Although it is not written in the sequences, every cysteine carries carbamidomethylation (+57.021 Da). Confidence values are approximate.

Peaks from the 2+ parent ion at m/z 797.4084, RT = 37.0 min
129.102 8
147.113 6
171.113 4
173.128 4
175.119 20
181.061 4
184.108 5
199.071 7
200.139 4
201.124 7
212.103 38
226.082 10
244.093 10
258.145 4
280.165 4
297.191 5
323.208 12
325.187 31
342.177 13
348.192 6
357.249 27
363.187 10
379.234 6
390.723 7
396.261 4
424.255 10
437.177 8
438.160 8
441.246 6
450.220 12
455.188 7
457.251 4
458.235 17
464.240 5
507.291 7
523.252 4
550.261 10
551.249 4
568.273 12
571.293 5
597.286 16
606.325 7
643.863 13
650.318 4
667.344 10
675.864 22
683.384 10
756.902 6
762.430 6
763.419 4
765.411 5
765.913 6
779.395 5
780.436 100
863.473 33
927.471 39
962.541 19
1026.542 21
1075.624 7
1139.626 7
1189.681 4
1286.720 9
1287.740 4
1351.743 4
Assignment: ENPNLVM(+15.99)PPKPADR
Confidence: very high, 99%
Alternative assignments: -
PTMs: oxidation on M7 | Chemical formula: C68H112N20O22S | Intensity explained: 74% | Bonds covered: 8 of 13 | Precursor neutral mass: 1592.802 Da | Order taken from the database: E1-N2, P3-N4, P9-K10, P11-D13
Fragment ions:
129.102 8 ?
147.113 6 ?
171.113 4 ?
173.128 4 ?
175.119 20 y1
181.061 4 ?
184.108 5 int. NP-CO
199.071 7 ?
200.139 4 ?
201.124 7 ?
212.103 38 int. NP
226.082 10 b2-H2O
244.093 10 b2
258.145 4 ?
280.165 4 ?
297.191 5 int. KPA
323.208 12 int. PPK
325.187 31 int. PNL
342.177 13 ?
348.192 6 ?
357.249 27 ?
363.187 10 ?
379.234 6 ?
390.723 7 y7²⁺
396.261 4 ?
424.255 10 int. PNLV
437.177 8 b4-H2O
438.160 8 b4-NH3
441.246 6 ?
450.220 12 ?
455.188 7 b4
457.251 4 int. LVM(+15.99)P
458.235 17 y4
464.240 5 y8²⁺
507.291 7 ?
523.252 4 ?
550.261 10 b5-H2O
551.249 4 b5-NH3
568.273 12 b5
571.293 5 int. PNLVM(+15.99)
597.286 16 ?
606.325 7 int. PPKPAD
643.863 13 y12-CH4SO²⁺
650.318 4 b6-NH3
667.344 10 b6
675.864 22 y12²⁺
683.384 10 y6
756.902 6 ?
762.430 6 y7-H2O
763.419 4 ?
765.411 5 p-CH4SO²⁺
765.913 6 p-CH4SO²⁺ 13C
779.395 5 ?
780.436 100 y7
863.473 33 y8-CH4SO
927.471 39 y8
962.541 19 y9-CH4SO
1026.542 21 y9
1075.624 7 y10-CH4SO
1139.626 7 y10
1189.681 4 ?
1286.720 9 y12-CH4SO
1287.740 4 ?
1351.743 4 ?

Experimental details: organism=Homo sapiens. Conditions of this sample: clinical group: histologically normal; time: adult; material: CD8+ T cells; extract: SDS-PAGE gel protein fractionation; method: gel fractionation, LTQ Orbitrap Elite; fraction: 06. Enzymatic digestion was performed using trypsin. Fragmentation method: HCD.